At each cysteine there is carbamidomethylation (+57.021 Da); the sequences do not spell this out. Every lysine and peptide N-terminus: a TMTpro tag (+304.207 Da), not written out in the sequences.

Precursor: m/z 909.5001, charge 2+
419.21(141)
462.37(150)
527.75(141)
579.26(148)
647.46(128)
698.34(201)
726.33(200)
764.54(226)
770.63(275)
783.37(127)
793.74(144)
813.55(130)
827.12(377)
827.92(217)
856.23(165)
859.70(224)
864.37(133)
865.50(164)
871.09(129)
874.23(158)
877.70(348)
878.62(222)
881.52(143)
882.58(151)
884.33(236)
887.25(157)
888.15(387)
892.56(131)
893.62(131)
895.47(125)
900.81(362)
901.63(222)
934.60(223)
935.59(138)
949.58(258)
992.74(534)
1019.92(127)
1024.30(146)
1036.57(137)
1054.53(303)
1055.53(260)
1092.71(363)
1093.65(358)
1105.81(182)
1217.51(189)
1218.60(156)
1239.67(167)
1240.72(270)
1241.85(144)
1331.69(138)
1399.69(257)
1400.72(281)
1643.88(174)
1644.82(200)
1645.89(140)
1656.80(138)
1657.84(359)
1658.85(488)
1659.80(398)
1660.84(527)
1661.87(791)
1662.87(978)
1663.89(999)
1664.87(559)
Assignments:
mz,ion
764.54,y6
877.70,y7 +L
934.60,y8 +G
1092.71,y10 +GT
1239.67,y11 +F
1399.69,y12 +C
419.21,b1 +N
579.26,b2 +C
726.33,b3 +F
783.37,b4 +G
884.33,b5 +T
1054.53,b7 +GL
1217.51,b8 +Y
1643.88,b12
1036.57,b7-H2O
698.34,a3
900.81,p-H2O^2
878.62,y7 isotope
935.59,y8 isotope
1218.60,b8 isotope
1400.72,y12 isotope
1644.82,b12 isotope
Sequences that fit:
#1 NCFGTGLYLTLVR (0.99)
Formula: C76[13C]7H133N19[15N]2O22S; Precursor error: +1.4 ppm; Intensity explained: 29%; Cleavages seen: 9 of 12; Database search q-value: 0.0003; Organism: Homo sapiens; Observed mass: 1816.986 Da

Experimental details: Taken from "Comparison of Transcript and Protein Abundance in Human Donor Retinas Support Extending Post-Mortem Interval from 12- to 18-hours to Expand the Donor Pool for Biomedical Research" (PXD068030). The sample analysed here came from Homo sapiens. Recorded for this sample: material: retina (macular punch inferior to fovea); mixed in multiplex: post-mortem interval 12 h and 18 h, 7 donors; fraction: high pH fraction 32% acetonitrile. The proteins underwent trypsin digestion. The peptide ions were fragmented by CID; the mass spectrometer was Orbitrap Eclipse. MS2 resolution: low (0.5 m/z tolerance).